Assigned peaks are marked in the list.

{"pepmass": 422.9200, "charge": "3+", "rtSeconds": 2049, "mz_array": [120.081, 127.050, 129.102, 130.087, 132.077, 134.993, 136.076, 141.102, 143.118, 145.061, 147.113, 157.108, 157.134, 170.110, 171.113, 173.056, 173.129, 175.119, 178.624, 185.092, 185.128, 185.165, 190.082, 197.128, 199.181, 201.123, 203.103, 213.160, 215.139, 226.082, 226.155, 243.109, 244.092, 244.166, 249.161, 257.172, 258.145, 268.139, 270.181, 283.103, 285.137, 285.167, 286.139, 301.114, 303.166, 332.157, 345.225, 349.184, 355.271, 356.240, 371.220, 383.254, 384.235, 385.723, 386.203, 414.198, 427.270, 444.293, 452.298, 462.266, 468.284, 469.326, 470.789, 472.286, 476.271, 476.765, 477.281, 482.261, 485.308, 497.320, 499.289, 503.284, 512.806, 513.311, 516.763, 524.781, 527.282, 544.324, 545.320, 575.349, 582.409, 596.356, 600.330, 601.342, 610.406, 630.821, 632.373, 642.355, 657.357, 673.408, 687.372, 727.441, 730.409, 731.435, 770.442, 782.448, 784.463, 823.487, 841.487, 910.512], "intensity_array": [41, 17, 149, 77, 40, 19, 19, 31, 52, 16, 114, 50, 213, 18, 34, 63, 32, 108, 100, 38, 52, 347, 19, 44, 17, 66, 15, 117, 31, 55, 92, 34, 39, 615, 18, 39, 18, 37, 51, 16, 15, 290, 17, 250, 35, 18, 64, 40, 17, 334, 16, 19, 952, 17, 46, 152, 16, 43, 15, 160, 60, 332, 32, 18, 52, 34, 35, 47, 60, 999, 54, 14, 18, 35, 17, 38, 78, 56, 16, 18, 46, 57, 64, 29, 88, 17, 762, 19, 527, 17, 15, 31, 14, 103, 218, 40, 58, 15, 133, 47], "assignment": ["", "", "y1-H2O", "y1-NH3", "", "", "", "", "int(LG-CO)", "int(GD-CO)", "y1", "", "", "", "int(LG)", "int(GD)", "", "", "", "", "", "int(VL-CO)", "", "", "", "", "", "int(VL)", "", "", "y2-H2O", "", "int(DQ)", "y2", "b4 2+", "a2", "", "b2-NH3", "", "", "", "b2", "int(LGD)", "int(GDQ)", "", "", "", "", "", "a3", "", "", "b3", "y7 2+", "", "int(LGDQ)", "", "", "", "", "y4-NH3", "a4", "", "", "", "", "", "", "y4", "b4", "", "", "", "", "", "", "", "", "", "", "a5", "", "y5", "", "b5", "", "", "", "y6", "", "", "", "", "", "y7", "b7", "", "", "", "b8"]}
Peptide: RQVLLGDQIPK
How sure: 90%
Competing matches: none
Monoisotopic mass: 1265.7456 Da; Mass error: -5.8 ppm; Intensity explained: 64%; Bonds covered: 9 of 10; Protein: Proteasome subunit beta type-6 (PSMB6, P28072); Order not shown by the fragments: R1-Q2

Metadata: Taxon: Homo sapiens. The fragmentation method was HCD.